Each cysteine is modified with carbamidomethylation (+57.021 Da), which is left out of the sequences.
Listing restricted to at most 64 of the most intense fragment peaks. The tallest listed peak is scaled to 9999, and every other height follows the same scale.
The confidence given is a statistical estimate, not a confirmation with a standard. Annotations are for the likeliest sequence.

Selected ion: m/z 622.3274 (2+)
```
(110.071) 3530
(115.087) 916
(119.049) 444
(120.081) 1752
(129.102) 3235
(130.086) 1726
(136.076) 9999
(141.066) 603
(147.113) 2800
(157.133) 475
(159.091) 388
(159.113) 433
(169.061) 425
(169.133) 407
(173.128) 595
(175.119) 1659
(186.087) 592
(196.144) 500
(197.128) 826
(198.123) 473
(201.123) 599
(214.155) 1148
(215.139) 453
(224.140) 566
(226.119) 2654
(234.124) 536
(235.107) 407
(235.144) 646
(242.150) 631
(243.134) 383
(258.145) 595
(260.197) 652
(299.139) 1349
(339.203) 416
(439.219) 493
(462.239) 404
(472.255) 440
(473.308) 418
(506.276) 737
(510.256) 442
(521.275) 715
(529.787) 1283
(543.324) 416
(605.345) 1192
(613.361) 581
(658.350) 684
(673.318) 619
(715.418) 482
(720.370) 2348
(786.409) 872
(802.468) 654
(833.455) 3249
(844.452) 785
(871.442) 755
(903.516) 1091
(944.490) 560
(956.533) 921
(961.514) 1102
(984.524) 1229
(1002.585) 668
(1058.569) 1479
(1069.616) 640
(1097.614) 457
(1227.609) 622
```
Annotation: y1 +R 175.119 | y4 +MIS 506.276 | y5 +V 605.345 | y6 +D 720.370 | y7 +I 833.455 | y8 +Q 961.514 | y9 +P 1058.569 | y9++ 529.787 | b2 +AN 186.087 | y8-NH3 944.490 | y8-H2O++ 472.255 | y9-NH3++ 521.275 | b2-NH3 169.061 | int(PQI) 339.203
Ranked matches:
- ANPQIDVMISR (secure, 99%)
PTMs: none | Theoretical neutral mass: 1242.6391 Da | Cleavages seen: 7 of 10 | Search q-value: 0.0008 | Observed mass: 1242.640 Da | Stretches of unproven order: A1-N2, M8-S10
Likely co-fragmented peptide: YYATHPVNMIYAYEK, 3+, precursor 621.63. Ions: y1 147.113 | y3 439.219 | y4 510.256 | y5 673.318 | y6 786.409 | y10 1227.609

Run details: Proteolytic enzyme: trypsin. Fragmentation by HCD; spectra measured on Orbitrap Exploris 480.